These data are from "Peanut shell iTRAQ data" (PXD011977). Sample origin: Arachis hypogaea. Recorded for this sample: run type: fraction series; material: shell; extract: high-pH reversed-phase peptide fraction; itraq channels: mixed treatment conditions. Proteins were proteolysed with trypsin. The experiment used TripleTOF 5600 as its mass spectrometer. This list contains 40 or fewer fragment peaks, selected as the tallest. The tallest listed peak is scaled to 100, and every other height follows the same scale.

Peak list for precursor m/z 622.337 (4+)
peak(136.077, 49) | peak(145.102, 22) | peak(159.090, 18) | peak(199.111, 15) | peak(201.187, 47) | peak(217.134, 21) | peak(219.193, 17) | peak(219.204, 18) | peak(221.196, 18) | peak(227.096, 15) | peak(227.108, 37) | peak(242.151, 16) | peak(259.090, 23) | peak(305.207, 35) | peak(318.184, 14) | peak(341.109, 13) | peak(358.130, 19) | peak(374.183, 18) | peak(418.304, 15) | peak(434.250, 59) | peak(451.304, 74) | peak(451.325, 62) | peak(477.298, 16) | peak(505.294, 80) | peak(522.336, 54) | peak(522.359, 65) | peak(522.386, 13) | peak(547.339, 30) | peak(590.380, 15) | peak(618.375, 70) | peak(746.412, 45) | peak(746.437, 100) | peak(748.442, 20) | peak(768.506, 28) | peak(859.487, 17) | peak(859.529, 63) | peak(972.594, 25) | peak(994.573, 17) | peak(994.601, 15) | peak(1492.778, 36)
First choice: (itraq8)-EALQLLQDNYPEFVAK(itraq8) (confidence 99%)
Calculated monoisotopic mass: 2485.3678 Da; Explained intensity: 53%; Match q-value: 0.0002; Species: Arachis hypogaea; Order taken from the database: Q7-Y10, P11-E12, F13-V14
Identified fragments:
peak(136.077, 49) = imm. Y | peak(145.102, 22) = ? | peak(159.090, 18) = ? | peak(199.111, 15) = ? | peak(201.187, 47) = ? | peak(217.134, 21) = ? | peak(219.193, 17) = ? | peak(219.204, 18) = ? | peak(221.196, 18) = ? | peak(227.096, 15) = ? | peak(227.108, 37) = ? | peak(242.151, 16) = internal LQ | peak(259.090, 23) = ? | peak(305.207, 35) = ? | peak(318.184, 14) = internal FVA | peak(341.109, 13) = ? | peak(358.130, 19) = ? | peak(374.183, 18) = ? | peak(418.304, 15) = ? | peak(434.250, 59) = b1 | peak(451.304, 74) = ? | peak(451.325, 62) = y1 | peak(477.298, 16) = a2 | peak(505.294, 80) = b2 | peak(522.336, 54) = ? | peak(522.359, 65) = y2 | peak(522.386, 13) = ? | peak(547.339, 30) = ? | peak(590.380, 15) = a3 | peak(618.375, 70) = b3 | peak(746.412, 45) = ? | peak(746.437, 100) = b4 | peak(748.442, 20) = ? | peak(768.506, 28) = y4 | peak(859.487, 17) = ? | peak(859.529, 63) = b5 | peak(972.594, 25) = b6 | peak(994.573, 17) = ? | peak(994.601, 15) = y6 | peak(1492.778, 36) = b10